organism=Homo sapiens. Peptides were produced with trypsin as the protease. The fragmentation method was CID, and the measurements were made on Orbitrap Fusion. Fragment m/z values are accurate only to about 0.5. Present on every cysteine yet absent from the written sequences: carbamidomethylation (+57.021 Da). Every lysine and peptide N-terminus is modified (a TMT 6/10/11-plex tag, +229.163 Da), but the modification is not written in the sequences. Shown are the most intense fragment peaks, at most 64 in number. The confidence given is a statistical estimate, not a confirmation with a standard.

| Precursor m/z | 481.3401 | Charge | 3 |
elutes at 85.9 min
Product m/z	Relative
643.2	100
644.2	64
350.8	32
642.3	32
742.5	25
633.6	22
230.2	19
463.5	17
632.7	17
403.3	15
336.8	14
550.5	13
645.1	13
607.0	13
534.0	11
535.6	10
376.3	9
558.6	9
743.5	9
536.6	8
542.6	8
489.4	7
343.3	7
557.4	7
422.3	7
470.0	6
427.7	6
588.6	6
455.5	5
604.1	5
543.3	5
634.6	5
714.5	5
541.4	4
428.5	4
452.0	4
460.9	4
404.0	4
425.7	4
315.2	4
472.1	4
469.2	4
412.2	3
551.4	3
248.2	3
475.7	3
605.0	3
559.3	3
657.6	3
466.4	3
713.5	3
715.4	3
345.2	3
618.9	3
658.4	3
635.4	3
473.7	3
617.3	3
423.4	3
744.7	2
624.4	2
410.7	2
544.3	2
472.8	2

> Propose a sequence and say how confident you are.
LKPGVIK
Est. probability: 99%
Alternatives: none close

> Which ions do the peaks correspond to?
376.3 [y1], 489.4 [y2], 742.5 [y5], 550.5 [y6^2], 343.3 [b1], 350.8 [b2^2], 534.0 [b6^2], 743.5 [y5 M+1]